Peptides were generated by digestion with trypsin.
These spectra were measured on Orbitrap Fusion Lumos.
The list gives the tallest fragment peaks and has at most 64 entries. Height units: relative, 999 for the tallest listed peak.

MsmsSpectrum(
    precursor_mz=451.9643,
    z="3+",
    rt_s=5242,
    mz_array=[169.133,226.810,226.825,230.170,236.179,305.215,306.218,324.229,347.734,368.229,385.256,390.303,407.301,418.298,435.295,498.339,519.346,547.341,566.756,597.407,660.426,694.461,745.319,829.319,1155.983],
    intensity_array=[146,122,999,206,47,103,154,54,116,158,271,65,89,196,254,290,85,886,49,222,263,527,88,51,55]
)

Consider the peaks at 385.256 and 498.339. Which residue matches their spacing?
The gap comes to 113.083. The residue that fits is leucine or isoleucine (L/I), residue mass 113.084.

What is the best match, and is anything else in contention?
1) (+304.21)-IEIPVLPLR 0.99

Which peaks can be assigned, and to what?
[(547.341, "b2"), (694.461, "y6"), (498.339, "y4"), (385.256, "y3"), (660.426, "b3"), (597.407, "y5"), (418.298, "b1"), (368.229, "y3-NH3"), (347.734, "y6++"), (305.215, "intact tag"), (519.346, "a2"), (390.303, "a1"), (324.229, "internal LPL")]

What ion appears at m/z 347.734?
Peak m/z 347.734 -> y6++: the last 6 residues (PVLPLR), charge 2+.

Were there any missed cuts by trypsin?
No missed sites.